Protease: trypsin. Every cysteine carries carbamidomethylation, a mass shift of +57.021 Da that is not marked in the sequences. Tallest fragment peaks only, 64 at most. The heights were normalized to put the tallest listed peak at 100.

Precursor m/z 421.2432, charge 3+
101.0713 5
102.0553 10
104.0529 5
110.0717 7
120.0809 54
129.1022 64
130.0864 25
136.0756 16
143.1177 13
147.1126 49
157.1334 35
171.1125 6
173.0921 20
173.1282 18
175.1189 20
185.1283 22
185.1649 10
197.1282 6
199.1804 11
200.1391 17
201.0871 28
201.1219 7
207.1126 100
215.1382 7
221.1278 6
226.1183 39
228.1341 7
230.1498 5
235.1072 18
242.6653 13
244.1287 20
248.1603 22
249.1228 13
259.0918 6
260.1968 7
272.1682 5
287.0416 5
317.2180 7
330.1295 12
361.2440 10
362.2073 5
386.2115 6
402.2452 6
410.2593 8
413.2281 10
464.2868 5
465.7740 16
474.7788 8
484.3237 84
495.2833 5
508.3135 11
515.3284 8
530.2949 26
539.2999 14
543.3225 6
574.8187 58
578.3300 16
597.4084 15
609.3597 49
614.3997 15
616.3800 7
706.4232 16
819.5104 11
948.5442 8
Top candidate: LAEELKNFGIK
Assignment confidence: confident
Modifications: none
Theoretical neutral mass: 1260.7078 Da
Backbone bonds with an ion: 10 of 10
Precursor neutral mass: 1260.708 Da
Stretches of unproven order: none
Fragment annotation:
102.0553  imm(E)
120.0809  imm(F)
129.1022  y_1-18
130.0864  y_1-17
147.1126  y_1
157.1334  a_2
185.1283  b_2
260.1968  y_2
317.2180  y_3
330.1295  internal AEE
410.2593  y_7^2
464.2868  y_4
465.7740  y_8-18^2
474.7788  y_8^2
530.2949  y_9-18^2
539.2999  y_9^2
574.8187  y_10^2
578.3300  y_5
706.4232  y_6
819.5104  y_7
948.5442  y_8